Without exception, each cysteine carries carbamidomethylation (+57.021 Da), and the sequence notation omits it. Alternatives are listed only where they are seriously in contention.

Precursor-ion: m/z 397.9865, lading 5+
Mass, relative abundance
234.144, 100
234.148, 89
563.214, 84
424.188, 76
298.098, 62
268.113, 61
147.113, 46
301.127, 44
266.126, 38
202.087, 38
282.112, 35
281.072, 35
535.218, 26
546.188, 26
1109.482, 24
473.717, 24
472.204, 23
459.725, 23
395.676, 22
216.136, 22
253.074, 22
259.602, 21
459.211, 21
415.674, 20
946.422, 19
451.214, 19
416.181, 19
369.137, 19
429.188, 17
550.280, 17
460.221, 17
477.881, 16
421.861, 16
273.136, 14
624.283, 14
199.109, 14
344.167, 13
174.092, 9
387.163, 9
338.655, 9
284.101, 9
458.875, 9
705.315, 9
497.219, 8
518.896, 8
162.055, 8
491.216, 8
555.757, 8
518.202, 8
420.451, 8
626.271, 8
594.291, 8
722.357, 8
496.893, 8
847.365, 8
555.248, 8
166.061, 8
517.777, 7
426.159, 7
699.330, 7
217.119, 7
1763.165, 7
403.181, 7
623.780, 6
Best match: CHAGHLNGVYHQGGTYSK
Probability correct: 99%
Chemical formula: C85H124N28O26S; Organism: Mus musculus; Neutral mass: 1984.896 Da; Order taken from the database: C1-H2
Explained peaks: y1 = 147.113, y3++ = 199.109, y2-H2O = 216.136, y2-NH3 = 217.119, y2 = 234.144, int(HQ) = 266.126, b5++ = 282.112, b2 = 298.098, b6++ = 338.655, b3 = 369.137, b7-NH3++ = 387.163, b7++ = 395.676, b8-NH3++ = 415.674, b11+++ = 416.181, b8++ = 424.188, b4 = 426.159, int(YHQ) = 429.188, b12+++ = 458.875, b9++ = 473.717, b13+++ = 477.881, b14+++ = 496.893, a5 = 535.218, b10++ = 555.248, b5 = 563.214, y6-H2O = 594.291, b11++ = 623.780, y7-H2O = 722.357, b8 = 847.365, b9 = 946.422, b10 = 1109.482

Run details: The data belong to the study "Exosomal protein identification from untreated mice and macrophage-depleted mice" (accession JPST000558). The origin of the sample is Mus musculus. Recorded for this sample: material: plasma-derived exosomes; treatment: macrophage depletion. Cleaved with trypsin. Mass spectrometer used: Q Exactive.